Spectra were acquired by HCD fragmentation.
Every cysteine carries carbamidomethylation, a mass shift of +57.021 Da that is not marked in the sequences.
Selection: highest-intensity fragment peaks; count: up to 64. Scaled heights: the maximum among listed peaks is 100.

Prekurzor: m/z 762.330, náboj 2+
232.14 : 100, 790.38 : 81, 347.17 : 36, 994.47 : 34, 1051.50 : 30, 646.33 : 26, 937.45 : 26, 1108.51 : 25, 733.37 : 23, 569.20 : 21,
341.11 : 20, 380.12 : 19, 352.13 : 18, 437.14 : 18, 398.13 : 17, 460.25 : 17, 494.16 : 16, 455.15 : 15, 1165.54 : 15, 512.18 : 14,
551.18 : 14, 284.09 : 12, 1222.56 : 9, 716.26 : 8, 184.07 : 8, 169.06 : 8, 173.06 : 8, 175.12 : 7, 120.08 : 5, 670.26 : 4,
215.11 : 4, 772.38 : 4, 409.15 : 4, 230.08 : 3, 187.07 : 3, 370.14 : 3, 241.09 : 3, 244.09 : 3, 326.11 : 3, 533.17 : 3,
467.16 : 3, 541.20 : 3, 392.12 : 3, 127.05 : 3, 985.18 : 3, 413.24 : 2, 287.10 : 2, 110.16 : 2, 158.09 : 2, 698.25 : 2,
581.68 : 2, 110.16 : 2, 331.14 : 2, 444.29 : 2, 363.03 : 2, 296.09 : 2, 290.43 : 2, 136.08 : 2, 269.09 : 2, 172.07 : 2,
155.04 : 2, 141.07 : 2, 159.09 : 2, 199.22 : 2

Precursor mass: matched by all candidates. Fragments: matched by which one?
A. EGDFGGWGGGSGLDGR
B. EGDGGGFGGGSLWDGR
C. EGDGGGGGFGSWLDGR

Best fit: C

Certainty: very high
Assignments:
175.12 y1
232.14 y2
347.17 y3
460.25 y4
646.33 y5
733.37 y6
790.38 y7
937.45 y8
994.47 y9
1051.50 y10
1108.51 y11
1165.54 y12
1222.56 y13
187.07 b2
158.09 y1-NH3
215.11 y2-NH3
772.38 y7-H2O
169.06 b2-H2O
284.09 b3-H2O
341.11 b4-H2O
398.13 b5-H2O
455.15 b6-H2O
512.18 b7-H2O
569.20 b8-H2O
716.26 b9-H2O
172.07 int(GGG)
173.06 int(GD)
230.08 int(GDG)
287.10 int(GDGG)
331.14 int(GSW)
120.08 Imm-F
159.09 Imm-W